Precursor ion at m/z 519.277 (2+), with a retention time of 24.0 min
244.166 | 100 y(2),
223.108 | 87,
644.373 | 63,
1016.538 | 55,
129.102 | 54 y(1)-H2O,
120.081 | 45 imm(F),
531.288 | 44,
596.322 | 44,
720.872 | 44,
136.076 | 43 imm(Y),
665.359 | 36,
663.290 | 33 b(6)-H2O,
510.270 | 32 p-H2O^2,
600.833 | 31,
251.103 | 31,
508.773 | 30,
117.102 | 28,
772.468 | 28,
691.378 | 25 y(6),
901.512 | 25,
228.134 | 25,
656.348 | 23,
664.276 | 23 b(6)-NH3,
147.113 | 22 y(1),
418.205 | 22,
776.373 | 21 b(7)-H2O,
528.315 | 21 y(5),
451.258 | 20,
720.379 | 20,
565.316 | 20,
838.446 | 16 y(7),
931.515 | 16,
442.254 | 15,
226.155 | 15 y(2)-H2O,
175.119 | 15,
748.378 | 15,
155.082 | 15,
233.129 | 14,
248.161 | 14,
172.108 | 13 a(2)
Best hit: QAFYNGIPK (prob. 99%)
Calculated mass: 1036.5342 Da | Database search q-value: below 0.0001 | Protein match: Patched family protein (Celly_1834, F0RC23) | Species: Cellulophaga lytica | Order not fixed by the main ion series: Q1-A2, N5-I7
Likely also present: VQEAIDEKLLNER, 3+, precursor 519.62. Ions: 175.119 y(1), 228.134 b(2), 418.205 y(3), 531.288 y(4), 644.373 y(5), 772.468 y(6), 901.512 y(7), 1016.538 y(8)

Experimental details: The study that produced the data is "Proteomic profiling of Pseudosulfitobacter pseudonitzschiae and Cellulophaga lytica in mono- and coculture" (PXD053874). Species in the dataset: Cellulophaga lytica and Pseudosulfitobacter pseudonitzschiae. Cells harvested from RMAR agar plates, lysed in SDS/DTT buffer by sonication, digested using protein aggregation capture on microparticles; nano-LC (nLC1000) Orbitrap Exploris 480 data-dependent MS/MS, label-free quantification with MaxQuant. Experimental condition: material: cells from agar colonies; medium: RMAR agar (1.2% agar). Digested with trypsin. Peptides were fragmented with HCD and the spectra were recorded on Orbitrap Exploris 480.